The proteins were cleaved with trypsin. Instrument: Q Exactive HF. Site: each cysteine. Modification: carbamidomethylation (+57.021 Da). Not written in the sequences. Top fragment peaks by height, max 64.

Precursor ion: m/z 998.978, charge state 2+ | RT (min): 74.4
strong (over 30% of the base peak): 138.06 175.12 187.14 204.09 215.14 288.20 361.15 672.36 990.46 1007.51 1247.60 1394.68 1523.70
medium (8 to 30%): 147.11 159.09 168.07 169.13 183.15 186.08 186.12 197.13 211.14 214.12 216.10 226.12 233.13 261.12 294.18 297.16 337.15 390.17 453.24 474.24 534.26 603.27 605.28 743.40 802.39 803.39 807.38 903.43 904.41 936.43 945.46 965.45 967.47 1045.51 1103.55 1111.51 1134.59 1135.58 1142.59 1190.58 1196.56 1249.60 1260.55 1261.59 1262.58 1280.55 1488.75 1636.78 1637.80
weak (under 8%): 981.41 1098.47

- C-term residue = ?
  Arginine (R).

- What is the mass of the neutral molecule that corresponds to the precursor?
  Multiplying (m/z − 1.00728) by 2 gives a neutral mass of 1995.941 Da.

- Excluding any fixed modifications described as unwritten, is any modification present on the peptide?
  Affirmative: oxidation on M3.

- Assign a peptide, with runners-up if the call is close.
  NVM(ox)IEFGSLSCAPTADLR (very high, 99%)

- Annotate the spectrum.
    175.12 y1
  186.12 a2
  214.12 b2
  233.13 int(M(ox)I-CO)
  261.12 int(M(ox)I)
  288.20 y2
  297.16 b3-CH4SO
  361.15 b3
  390.17 int(M(ox)IE)
  474.24 b4
  603.27 b5
  672.36 y6
  743.40 y7
  807.38 b7
  903.43 y8
  990.46 y9
  1103.55 y10
  1190.58 y11
  1247.60 y12
  1261.59 b12-CH4SO
  1262.58 b12-CH4SO+i
  1394.68 y13
  1523.70 b14
  1636.78 y15